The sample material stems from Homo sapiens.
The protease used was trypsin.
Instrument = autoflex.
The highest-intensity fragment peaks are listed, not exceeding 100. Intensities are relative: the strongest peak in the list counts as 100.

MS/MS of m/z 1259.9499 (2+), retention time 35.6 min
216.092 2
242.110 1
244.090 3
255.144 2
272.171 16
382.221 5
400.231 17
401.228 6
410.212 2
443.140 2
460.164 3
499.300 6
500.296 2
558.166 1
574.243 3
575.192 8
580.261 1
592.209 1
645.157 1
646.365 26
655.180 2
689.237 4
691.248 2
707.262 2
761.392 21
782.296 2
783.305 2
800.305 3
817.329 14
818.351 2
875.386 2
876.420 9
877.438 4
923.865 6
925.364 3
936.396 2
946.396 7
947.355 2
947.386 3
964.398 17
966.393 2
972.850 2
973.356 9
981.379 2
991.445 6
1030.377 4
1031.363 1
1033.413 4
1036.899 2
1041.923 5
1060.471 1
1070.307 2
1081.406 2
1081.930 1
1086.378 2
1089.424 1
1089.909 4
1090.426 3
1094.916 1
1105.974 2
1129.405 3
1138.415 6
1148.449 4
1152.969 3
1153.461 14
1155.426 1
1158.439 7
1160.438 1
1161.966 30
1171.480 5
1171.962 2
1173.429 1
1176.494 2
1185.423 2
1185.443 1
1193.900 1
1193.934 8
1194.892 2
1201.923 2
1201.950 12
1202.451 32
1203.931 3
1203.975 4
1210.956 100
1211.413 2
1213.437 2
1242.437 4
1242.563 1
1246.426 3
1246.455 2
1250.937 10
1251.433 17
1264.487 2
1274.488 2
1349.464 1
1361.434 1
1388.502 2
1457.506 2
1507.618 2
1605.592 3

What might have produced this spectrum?
NESEDNKFS(ph)DDS(ph)DDDFVQPR - very high, 99%

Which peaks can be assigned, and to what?
  244.090 b2
  255.144 y2-NH3
  272.171 y2
  382.221 y3-H2O
  400.231 y3
  443.140 b4-NH3
  460.164 b4
  499.300 y4
  558.166 b5-NH3
  575.192 b5
  646.365 y5
  689.237 b6
  761.392 y6
  800.305 b7-NH3
  817.329 b7
  876.420 y7
  923.865 y15-H3PO4²⁺
  936.396 a8
  946.396 b8-H2O
  947.386 b8-NH3
  964.398 b8
  972.850 y15²⁺
  981.379 y16-H3PO4²⁺
  991.445 y8
  1030.377 y16²⁺
  1033.413 b9-H3PO4
  1060.471 y9-H3PO4
  1086.378 y17-NH3²⁺
  1089.424 y18-H3PO4²⁺
  1129.405 y18-H2O²⁺
  1138.415 y18²⁺
  1148.449 b10-H3PO4
  1158.439 y9
  1193.934 y19-H2O²⁺
  1210.956 p-H3PO4²⁺
  1246.426 b10
  1250.937 p-H2O²⁺
  1251.433 p-NH3²⁺
  1361.434 b11
  1388.502 y11
  1457.506 y12-H3PO4

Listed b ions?
b2, b4, b5, b6, b7, b8, b10 and b11.

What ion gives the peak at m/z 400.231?
Peak m/z 400.231 -> y3: the last 3 residues (QPR), charge 1+.

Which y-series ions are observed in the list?
y2, y3, y4, y5, y6, y7, y8, y9, y11, y15, y16 and y18.

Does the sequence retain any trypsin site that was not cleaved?
No cut occurred after K7, so the count is 1.